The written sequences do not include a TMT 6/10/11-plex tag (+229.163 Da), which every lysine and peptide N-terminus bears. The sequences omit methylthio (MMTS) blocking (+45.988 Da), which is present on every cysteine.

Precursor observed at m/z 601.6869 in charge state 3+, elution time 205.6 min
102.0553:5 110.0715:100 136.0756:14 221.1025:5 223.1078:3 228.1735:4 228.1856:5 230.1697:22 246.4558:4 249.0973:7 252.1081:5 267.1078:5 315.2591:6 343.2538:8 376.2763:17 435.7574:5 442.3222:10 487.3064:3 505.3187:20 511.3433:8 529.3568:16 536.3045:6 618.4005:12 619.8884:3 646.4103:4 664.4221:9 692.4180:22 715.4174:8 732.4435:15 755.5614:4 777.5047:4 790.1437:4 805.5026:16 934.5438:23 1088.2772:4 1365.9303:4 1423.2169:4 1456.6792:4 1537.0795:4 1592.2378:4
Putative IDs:
1. LVSYLEHNLEK (99%)
PTMs: only the fixed ones; Mass error: +2.5 ppm; Explained intensity: 85%; Source protein: Prosaposin (PSAP, A0A5F9C0Z4); Residues: 422-432; Precursor neutral mass: 1802.039 Da; Stretches of unproven order: none
What each peak is:
m/z 376.2763: y1
m/z 505.3187: y2
m/z 618.4005: y3
m/z 732.4435: y4
m/z 343.2538: b1
m/z 442.3222: b2
m/z 529.3568: b3
m/z 692.4180: b4
m/z 805.5026: b5
m/z 934.5438: b6
m/z 536.3045: b7++
m/z 487.3064: y2-H2O
m/z 715.4174: y4-NH3
m/z 511.3433: b3-H2O
m/z 315.2591: a1
m/z 664.4221: a4
m/z 777.5047: a5
m/z 249.0973: int(EH-H2O)
m/z 252.1081: int(HN)
m/z 267.1078: int(EH)
m/z 102.0553: E immonium
m/z 110.0715: H immonium
m/z 136.0756: Y immonium
m/z 230.1697: cleaved tag

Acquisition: Sample species: Oryctolagus cuniculus. Sample details: strain: New Zealand White; material: left ventricular myocardium; tmt channels: daunorubicin-treated and saline control, 3 animals each. The digest was prepared with trypsin. Mass spectrometer: Q Exactive. Fragmentation method: HCD.